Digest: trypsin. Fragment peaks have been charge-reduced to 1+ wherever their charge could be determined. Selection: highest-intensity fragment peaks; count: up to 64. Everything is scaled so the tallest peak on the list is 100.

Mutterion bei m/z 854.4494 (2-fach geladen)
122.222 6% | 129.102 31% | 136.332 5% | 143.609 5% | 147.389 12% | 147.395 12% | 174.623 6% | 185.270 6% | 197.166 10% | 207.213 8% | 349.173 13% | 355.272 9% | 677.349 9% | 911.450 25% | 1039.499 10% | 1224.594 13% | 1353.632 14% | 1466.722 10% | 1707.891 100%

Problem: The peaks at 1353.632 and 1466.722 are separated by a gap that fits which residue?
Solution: Delta = 113.090; match: leucine or isoleucine (L/I) (residue mass 113.084).

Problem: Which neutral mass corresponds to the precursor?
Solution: Result 1706.884 Da; calc: (m/z − 1.00728) × 2.

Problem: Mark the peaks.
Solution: y3 +SDK = 349.173; y6 +SQL = 677.349; y8 +YA = 911.450; y9 +Q = 1039.499; y11 +NA = 1224.594; y12 +E = 1353.632; y13 +I = 1466.722; b3 +KII = 355.272; y1-H2O = 129.102; p = 1707.891

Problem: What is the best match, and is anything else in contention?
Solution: KIIENAQYASQLSDK (0.99)

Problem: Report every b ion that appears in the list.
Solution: b3.